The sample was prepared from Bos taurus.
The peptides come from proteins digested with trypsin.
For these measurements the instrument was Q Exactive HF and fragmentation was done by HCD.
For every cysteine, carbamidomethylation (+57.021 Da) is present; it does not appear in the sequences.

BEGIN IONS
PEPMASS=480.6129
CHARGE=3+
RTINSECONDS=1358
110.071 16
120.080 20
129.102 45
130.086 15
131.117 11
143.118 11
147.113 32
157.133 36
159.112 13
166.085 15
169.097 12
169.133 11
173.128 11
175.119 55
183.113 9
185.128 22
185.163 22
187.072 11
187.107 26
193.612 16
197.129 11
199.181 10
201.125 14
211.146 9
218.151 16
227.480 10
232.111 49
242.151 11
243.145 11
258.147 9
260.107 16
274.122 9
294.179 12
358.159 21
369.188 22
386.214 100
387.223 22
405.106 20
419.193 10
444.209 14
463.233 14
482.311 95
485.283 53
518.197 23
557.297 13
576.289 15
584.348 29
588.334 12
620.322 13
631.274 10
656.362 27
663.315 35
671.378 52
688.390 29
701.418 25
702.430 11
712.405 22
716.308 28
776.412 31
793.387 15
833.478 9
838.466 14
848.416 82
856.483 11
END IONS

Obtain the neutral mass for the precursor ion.
It is 1438.817 Da, since (m/z − 1.00728) × 3 gives that value.

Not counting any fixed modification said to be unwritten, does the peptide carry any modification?
No modifications to list.

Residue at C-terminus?
Arginine (R).

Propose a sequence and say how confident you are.
VIKGEEISVVPNR
Reliability: 0.99
Also possible: none

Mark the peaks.
175.119 (y1) | 185.163 (a2) | 193.612 (y3 2+) | 243.145 (y4 2+) | 369.188 (y3-NH3) | 386.214 (y3) | 444.209 (internal KGEE) | 485.283 (y4) | 584.348 (y5) | 656.362 (b6) | 671.378 (y6) | 838.466 (b8-H2O) | 856.483 (b8)

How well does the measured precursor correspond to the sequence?
By calculation the m/z is 480.6121, which means an error of +1.7 ppm.

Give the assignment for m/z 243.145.
The peak at m/z 243.145 is assigned to y4 2+, which represents the last 4 residues (VPNR), charge 2+.

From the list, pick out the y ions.
y1, y3, y4, y5 and y6.

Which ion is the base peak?
The peak at m/z 386.214 comes from y3, that is, the last 3 residues (PNR), charge 1+.